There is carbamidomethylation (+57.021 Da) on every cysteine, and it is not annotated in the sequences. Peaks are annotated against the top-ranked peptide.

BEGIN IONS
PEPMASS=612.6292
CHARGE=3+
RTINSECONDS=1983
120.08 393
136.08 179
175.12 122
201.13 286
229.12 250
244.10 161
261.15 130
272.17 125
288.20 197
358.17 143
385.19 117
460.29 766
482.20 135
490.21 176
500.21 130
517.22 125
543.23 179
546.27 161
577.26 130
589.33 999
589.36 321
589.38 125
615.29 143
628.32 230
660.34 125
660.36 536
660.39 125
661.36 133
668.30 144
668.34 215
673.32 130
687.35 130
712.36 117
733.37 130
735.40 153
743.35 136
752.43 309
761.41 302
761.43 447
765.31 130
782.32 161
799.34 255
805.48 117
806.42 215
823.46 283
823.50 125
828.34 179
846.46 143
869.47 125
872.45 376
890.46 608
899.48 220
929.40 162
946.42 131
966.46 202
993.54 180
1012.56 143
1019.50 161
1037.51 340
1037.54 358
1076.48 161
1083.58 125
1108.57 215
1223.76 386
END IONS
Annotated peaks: y1 at 175.12 | y2 at 288.20 | y4 at 460.29 | y5 at 589.33 | y6 at 660.36 | y7 at 761.41 | y8 at 890.46 | y9 at 1037.54 | y10 at 1108.57 | b2 at 229.12 | b3 at 358.17 | b5 at 543.23 | b9 at 946.42 | y8-H2O at 872.45 | y9-H2O at 1019.50 | y10-NH3²⁺ at 546.27 | b8-NH3 at 782.32 | b9-NH3 at 929.40 | a2 at 201.13 | F immonium at 120.08
Leading candidate: DLENANAAFETAEATLR, 99%
Theoretical neutral mass: 1834.8697 Da | Measured neutral mass: 1834.866 Da | Residues the ladder does not order: D1-L2, N4-A5, N6-A7, A14-T15

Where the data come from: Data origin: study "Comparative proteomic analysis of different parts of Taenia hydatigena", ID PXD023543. In terms of species, the sample is from Taenia hydatigena. Protease used: trypsin. Spectra were acquired on TripleTOF 5600.